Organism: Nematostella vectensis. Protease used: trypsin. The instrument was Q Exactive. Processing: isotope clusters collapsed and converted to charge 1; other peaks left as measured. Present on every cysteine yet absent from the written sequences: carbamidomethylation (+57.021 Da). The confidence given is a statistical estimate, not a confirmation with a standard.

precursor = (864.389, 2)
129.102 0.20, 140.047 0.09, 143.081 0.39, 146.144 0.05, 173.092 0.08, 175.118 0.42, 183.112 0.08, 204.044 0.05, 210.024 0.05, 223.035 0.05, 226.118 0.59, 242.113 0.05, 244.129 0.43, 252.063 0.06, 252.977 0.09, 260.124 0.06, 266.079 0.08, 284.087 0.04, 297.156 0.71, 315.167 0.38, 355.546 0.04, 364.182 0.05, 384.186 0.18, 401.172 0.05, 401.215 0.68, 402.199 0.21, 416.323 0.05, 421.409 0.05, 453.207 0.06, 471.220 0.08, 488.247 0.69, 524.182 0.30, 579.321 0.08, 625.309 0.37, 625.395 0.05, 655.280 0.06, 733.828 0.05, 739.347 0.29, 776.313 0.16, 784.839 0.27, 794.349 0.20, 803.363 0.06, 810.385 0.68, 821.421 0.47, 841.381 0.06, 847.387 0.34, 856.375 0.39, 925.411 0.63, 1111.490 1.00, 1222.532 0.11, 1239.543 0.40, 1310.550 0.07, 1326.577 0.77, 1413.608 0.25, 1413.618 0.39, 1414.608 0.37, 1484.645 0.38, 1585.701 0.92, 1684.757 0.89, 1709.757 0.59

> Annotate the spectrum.
175.118 is y1, 401.215 is y3, 488.247 is y4, 625.309 is y5, 739.347 is y6, 810.385 is y7, 925.411 is y8, 1111.490 is y9, 1239.543 is y10, 1326.577 is y11, 1413.618 is y12, 1484.645 is y13, 1585.701 is y14, 143.081 is b1, 244.129 is b2, 315.167 is b3, 402.199 is b4, 803.363 is b7, 733.828 is y13-H2O^2, 784.839 is y14-NH3^2, 226.118 is b2-H2O, 297.156 is b3-H2O, 384.186 is b4-H2O, 471.220 is b5-H2O, 1222.532 is b11-H2O, 1310.550 is b12-NH3, 655.280 is b12-H2O^2, 173.092 is int. TA, 242.113 is int. TAS-H2O, 260.124 is int. TAS

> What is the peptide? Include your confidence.
(carb)-VTASSQWDANHSPER (prob. 90%)

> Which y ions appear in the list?
y1, y3, y4, y5, y6, y7, y8, y9, y10, y11, y12, y13 and y14.

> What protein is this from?
F5/8 type C domain-containing protein (NEMVEDRAFT_v1g239698, A7RP38), residues 146 to 160; it is shared, with other genes numbering 1.